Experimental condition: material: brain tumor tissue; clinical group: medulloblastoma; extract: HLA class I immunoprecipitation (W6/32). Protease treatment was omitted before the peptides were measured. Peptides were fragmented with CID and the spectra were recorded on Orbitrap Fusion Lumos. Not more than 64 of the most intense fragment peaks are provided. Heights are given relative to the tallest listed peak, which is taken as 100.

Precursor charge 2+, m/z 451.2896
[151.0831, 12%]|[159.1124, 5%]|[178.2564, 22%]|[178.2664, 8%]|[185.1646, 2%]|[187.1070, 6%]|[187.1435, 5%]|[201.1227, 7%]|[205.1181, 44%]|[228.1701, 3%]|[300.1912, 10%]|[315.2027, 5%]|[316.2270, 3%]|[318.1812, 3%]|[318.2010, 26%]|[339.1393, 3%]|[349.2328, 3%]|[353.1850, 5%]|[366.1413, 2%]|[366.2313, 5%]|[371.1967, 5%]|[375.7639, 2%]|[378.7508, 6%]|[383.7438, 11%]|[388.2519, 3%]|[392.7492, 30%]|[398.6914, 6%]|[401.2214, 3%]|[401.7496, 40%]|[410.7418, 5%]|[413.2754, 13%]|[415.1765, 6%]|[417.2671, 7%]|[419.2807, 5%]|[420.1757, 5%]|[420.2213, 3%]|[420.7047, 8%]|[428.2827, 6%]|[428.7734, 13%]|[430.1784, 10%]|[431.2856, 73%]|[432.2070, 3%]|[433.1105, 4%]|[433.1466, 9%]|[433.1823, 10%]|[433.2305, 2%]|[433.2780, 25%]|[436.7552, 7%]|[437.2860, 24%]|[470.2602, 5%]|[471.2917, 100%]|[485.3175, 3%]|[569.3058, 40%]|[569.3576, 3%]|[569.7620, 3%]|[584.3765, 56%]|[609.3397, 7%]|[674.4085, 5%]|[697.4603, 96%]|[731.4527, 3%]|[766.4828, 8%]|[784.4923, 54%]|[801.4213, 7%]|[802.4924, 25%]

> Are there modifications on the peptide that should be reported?
No, none to report.

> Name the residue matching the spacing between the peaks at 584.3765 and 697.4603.
Taking the difference yields 113.0838, in agreement with leucine or isoleucine (L/I), residue mass 113.0841.

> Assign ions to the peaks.
b(5) 471.2917, b(7) 697.4603, y(4) 431.2856, b(6) 584.3765, b(8) 784.4923, y(2) 205.1181, b(8)++ 392.7492, y(3) 318.2010, y(4)-H2O 413.2754, b(8)-H2O++ 383.7438, y(3)-H2O 300.1912, b(8)-H2O 766.4828, LS internal 201.1227, y(2)-H2O 187.1070, y(7) 674.4085, b(3) 315.2027, b(7)++ 349.2328, b(2) 228.1701

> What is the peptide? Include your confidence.
KVSGVILSV
Match confidence: 0.99

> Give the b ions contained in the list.
b2, b3, b5, b6, b7 and b8.

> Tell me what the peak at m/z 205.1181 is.
m/z 205.1181 corresponds to y(2), i.e. the last 2 residues (SV), charge 1+.